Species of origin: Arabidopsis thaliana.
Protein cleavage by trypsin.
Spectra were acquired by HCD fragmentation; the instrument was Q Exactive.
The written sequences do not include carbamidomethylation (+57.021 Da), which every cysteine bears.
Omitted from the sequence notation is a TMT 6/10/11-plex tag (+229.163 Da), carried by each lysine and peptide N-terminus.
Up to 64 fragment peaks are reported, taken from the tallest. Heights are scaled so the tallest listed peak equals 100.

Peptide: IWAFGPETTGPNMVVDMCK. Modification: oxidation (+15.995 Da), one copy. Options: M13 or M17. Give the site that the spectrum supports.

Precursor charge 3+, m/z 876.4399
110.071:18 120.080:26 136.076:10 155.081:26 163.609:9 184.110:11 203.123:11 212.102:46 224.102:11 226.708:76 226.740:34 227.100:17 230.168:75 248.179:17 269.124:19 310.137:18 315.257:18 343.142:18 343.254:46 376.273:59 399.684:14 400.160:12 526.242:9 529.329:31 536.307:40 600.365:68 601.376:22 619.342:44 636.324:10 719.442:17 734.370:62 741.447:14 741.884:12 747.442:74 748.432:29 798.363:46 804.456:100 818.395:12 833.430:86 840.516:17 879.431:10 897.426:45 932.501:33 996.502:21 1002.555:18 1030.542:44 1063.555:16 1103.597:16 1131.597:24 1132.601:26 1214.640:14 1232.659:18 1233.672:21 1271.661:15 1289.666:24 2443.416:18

Placement on M17 fits y4 at 798.363, y5 at 897.426 and y6 at 996.502; placement on M13 does not. The modified site is M17, giving IWAFGPETTGPNMVVDM(ox)CK.

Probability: 99%
Labelled peaks: b5 at 804.456; y5-CH4SO at 833.430; cleaved tag at 230.168; b4 at 747.442; b3 at 600.365; y4-CH4SO at 734.370; y1 at 376.273; b1 at 343.254; y4 at 798.363; internal PN at 212.102; y5 at 897.426; b7 at 1030.542; y3-CH4SO at 619.342; y2 at 536.307; y6-CH4SO at 932.501; b2 at 529.329; immonium F at 120.080; b8 isotope at 1132.601; internal GP at 155.081; b8 at 1131.597; b10 at 1289.666; b3 isotope at 601.376; b9 isotope at 1233.672; y6 at 996.502; internal GPN at 269.124; b9 at 1232.659; a7 at 1002.555; a1 at 315.257; internal PNM at 343.142; internal PE at 227.100; a4 at 719.442; y7-CH4SO at 1063.555; a8 at 1103.597; b10-H2O at 1271.661; b9-H2O at 1214.640; y4 2+ at 399.684; internal GPNM at 400.160; internal PN-CO at 184.110; y5-H2O at 879.431